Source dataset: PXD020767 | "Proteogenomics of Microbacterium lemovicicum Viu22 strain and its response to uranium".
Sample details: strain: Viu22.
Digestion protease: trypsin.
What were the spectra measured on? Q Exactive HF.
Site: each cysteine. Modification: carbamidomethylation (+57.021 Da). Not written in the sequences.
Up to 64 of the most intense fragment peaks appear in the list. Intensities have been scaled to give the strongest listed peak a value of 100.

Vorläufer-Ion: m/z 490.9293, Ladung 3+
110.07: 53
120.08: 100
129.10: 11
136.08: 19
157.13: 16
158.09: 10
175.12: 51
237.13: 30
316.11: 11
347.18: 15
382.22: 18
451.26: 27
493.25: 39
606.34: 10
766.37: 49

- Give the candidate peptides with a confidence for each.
  HVQQLVAEDYLR, probability 0.99

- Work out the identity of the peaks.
  y1 175.12, y3 451.26, y6 766.37, b2 237.13, b4 493.25, b5 606.34, y1-NH3 158.09, b3-H2O 347.18, int. AED 316.11, immonium H 110.07, immonium Y 136.08